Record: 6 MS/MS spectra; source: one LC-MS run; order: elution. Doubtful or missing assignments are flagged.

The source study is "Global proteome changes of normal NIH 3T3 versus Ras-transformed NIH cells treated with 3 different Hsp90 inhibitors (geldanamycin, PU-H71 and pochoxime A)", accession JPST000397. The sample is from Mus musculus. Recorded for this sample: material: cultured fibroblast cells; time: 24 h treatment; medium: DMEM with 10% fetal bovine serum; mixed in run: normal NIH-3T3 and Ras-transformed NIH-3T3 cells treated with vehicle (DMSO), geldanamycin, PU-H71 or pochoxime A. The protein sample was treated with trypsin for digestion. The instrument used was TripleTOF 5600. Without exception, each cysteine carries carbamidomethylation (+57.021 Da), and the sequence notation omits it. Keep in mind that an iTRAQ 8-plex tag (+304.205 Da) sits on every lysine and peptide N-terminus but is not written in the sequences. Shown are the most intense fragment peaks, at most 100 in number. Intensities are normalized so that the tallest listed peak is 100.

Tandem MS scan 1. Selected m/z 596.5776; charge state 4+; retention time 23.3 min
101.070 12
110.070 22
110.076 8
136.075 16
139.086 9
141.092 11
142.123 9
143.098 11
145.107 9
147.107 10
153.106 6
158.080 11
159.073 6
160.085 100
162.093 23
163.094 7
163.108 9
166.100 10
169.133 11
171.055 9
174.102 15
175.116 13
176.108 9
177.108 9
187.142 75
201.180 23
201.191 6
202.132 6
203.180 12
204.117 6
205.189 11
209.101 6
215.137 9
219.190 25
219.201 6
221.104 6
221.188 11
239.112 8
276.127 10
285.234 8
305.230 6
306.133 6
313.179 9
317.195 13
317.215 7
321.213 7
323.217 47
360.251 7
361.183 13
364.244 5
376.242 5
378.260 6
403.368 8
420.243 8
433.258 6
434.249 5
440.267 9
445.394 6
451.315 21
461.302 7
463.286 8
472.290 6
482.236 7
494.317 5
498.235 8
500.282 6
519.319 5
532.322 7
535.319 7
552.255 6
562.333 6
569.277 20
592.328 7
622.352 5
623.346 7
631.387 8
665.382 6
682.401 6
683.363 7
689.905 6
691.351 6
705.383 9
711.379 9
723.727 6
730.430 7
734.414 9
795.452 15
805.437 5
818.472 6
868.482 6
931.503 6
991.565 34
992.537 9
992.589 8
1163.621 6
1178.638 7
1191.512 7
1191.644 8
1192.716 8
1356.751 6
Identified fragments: y1 at 175.12; y3 at 361.18; y4 at 498.24; y5 at 569.28; y7 at 795.45; y9 at 991.57; y5-NH3 at 552.26; a1 at 378.26; parent-NH3 4+ at 592.33; imm. Q at 101.07; imm. H at 110.07
Matches:
#1 TITGFQTHTTPVLLAHGER - medium

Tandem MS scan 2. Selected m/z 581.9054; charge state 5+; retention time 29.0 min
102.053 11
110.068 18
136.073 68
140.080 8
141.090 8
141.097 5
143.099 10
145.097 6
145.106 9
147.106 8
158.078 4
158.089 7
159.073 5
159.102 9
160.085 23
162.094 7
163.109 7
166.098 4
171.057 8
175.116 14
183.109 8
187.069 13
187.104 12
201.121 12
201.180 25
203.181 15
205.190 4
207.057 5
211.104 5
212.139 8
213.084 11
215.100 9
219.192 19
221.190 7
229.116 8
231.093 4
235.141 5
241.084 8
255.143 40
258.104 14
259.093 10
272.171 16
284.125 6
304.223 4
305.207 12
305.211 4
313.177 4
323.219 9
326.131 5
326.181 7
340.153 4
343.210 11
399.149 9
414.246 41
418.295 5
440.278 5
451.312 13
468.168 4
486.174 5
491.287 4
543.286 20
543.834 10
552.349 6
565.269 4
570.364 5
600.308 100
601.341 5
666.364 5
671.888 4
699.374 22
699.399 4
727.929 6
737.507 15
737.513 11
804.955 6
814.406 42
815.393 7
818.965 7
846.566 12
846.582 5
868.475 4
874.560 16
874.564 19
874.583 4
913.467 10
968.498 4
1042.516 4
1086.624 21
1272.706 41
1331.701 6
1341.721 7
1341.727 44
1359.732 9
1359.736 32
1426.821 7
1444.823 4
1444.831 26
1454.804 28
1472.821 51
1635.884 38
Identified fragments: y1 at 175.12; y2 at 272.17; y3 at 343.21; y4 at 414.25; y5 at 543.29; y6 at 600.31; y7 at 699.37; y8 at 814.41; y9 at 913.47; y10 at 1042.52; b1 at 737.51; b2 at 874.56; b4 2+ at 543.83; b6 at 1272.71; b7 at 1359.74; b8 at 1472.82; b9 at 1635.88; y1-NH3 at 158.09; y2-NH3 at 255.14; y3-NH3 at 326.18; b7-H2O at 1341.73; b8-H2O at 1454.80; a2 at 846.58; a8 at 1444.83; int(DA) at 187.07; int(SL) at 201.12; int(PD) at 213.08; int(VD) at 215.10; int(VE) at 229.12; int(EE) at 259.09; int(PDA) at 284.13; int(PDAD) at 399.15; imm. Y at 136.07; whole tag at 305.21
Matches:
#1 KHPDADSLYVEEVDVGEAAPR - high
Calculated mass: 2904.5079 Da; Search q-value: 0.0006

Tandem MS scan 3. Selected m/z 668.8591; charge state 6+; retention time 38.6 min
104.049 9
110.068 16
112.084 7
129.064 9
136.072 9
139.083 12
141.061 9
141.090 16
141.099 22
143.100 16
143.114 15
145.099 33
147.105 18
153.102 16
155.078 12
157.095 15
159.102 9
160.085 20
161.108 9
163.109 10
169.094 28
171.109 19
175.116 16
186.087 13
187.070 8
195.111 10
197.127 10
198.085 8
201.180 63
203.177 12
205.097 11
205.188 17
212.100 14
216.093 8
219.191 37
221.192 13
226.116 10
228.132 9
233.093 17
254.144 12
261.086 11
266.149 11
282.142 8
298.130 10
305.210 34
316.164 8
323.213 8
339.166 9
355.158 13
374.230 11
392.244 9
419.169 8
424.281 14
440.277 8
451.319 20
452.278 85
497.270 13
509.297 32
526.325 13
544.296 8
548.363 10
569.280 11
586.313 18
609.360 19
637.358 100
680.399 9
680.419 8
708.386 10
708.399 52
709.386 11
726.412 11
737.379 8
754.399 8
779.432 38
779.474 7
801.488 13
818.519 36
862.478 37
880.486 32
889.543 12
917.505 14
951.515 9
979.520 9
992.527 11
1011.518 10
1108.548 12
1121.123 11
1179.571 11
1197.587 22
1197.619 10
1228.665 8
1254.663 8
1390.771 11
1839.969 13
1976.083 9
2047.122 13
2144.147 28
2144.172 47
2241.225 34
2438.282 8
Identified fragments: y1 at 175.12; y4 at 818.52; y5 at 889.54; y10 at 1390.77; y15 at 1976.08; y16 at 2047.12; y17 at 2144.17; y18 at 2241.23; y18 2+ at 1121.12; y21 2+ at 1228.67; b1 at 452.28; b2 at 509.30; b3 at 637.36; b4 at 708.40; b5 at 779.43; b6 at 880.49; b7 at 1011.52; b9 at 1197.59; y4-NH3 at 801.49; y15-H2O 2+ at 979.52; y21-H2O at 2438.28; b6-H2O at 862.48; b9-H2O at 1179.57; a1 at 424.28; a3 at 609.36; a4 at 680.40; int(GIG) at 228.13; int(PPA) at 266.15; int(PAF) at 316.16; int(PAFNR) at 586.31; whole tag at 305.21
Matches:
#1 FGQAATMEGIGAIGGTPPAFNRPAPGAEFAPNKR picked at isotope +1 - fairly high
Calculated mass: 4006.1097 Da

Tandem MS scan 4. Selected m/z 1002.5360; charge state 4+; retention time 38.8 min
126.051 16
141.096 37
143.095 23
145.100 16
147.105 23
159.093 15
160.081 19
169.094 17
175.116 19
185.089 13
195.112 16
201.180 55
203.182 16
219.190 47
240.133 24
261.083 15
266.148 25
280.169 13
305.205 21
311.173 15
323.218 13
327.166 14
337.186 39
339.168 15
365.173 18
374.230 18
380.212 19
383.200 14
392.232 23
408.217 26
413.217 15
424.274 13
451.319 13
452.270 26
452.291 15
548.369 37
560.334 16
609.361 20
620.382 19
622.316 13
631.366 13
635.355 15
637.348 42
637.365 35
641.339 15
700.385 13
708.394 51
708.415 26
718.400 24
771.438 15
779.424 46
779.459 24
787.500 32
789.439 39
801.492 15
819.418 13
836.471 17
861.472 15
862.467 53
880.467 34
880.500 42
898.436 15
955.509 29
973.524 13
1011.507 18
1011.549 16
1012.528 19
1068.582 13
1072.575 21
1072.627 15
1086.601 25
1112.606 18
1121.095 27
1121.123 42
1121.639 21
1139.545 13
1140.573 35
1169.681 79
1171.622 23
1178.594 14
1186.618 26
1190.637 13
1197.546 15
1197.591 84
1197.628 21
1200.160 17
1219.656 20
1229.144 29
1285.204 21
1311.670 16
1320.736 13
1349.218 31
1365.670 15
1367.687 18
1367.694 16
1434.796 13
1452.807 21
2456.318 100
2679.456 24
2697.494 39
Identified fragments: y1 at 175.12; y17 2+ at 1072.58; y18 2+ at 1121.12; y19 2+ at 1171.62; y20 2+ at 1200.16; y21 at 2456.32; y22 2+ at 1285.20; y23 2+ at 1320.74; y24 at 2697.49; y24 2+ at 1349.22; b3 at 637.37; b4 at 708.39; b5 at 779.42; b6 at 880.47; b7 at 1011.51; b8 at 1140.57; b9 at 1197.59; b11 at 1367.69; y4-NH3 at 801.49; y8-NH3 at 1219.66; y18-NH3 2+ at 1112.61; y24-H2O at 2679.46; b6-H2O at 862.47; a3 at 609.36; int(PPA) at 266.15; int(PPAF) at 413.22
Matches:
#1 FGQAATMEGIGAIGGTPPAFNRPAPGAEFAPNKR - fairly high
Calculated mass: 4006.1097 Da; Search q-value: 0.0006

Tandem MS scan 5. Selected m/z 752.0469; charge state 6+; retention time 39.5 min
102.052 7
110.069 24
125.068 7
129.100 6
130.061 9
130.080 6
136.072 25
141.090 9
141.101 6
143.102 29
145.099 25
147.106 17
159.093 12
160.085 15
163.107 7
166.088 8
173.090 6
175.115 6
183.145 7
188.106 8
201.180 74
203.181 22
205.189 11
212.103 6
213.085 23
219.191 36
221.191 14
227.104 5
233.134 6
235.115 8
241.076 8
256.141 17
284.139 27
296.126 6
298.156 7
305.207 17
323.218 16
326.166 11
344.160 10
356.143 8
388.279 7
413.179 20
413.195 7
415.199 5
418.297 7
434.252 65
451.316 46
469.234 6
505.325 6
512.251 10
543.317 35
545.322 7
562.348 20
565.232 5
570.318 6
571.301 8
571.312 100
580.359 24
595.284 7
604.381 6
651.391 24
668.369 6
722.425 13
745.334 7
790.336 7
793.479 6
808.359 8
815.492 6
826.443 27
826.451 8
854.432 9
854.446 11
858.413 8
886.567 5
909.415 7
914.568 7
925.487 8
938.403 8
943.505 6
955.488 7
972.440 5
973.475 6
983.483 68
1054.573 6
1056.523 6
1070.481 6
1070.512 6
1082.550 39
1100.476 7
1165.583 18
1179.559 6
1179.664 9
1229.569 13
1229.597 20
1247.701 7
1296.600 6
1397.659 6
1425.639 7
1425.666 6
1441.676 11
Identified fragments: y1 at 451.32; y2 at 580.36; y3 at 651.39; y4 at 722.43; y5 at 793.48; b1 at 434.25; b2 at 571.31; b3 at 668.37; b4 at 854.45; b5 at 983.48; b6 at 1082.55; b7 at 1229.60; b9 at 1441.68; y2-H2O at 562.35; b7-CH4SO at 1165.58; a2 at 543.32; a4 at 826.45; a5 at 955.49; int(VM[Oxidation]P) at 344.16; int(PEE) at 356.14; int(PWE) at 413.18; int(WEV) at 415.20; int(PWEV) at 512.25; imm. H at 110.07; imm. W at 159.09
Matches:
#1 EHPWEVM[Oxidation]PDLYFYRDPEEIEKEEQAAAEK - fairly high
Calculated mass: 4506.2458 Da; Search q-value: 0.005

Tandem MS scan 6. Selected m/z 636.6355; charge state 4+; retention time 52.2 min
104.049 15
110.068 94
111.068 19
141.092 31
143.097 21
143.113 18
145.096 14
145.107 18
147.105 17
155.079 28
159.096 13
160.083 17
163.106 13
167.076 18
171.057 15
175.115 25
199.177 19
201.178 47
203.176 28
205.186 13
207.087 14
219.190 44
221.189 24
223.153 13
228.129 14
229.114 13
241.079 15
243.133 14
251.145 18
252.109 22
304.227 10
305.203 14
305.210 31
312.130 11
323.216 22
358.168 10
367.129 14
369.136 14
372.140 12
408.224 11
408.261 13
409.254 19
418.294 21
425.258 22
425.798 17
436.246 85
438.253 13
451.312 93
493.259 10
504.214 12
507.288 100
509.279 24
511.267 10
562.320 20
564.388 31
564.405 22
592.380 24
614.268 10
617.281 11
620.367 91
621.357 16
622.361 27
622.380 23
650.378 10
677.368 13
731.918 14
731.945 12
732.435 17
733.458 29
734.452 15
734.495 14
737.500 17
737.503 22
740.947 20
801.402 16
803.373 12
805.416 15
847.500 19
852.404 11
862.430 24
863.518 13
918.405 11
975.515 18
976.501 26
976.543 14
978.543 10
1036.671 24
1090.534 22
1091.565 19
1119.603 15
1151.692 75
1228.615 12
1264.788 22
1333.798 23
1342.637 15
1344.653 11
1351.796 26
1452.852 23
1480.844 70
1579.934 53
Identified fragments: y1 at 451.31; y2 at 564.41; y4 at 734.50; b1 at 737.50; b2 2+ at 425.80; b3 at 1036.67; b4 at 1151.69; b5 at 1264.79; b6 at 1351.80; b7 at 1480.84; b7 2+ at 740.95; b8 at 1579.93; b6-H2O at 1333.80; b7-H2O 2+ at 731.92; b7-NH3 2+ at 732.44; a7 at 1452.85; whole tag at 305.21
Matches:
#1 KLWDISEVMVGILK - high
Calculated mass: 2542.5325 Da; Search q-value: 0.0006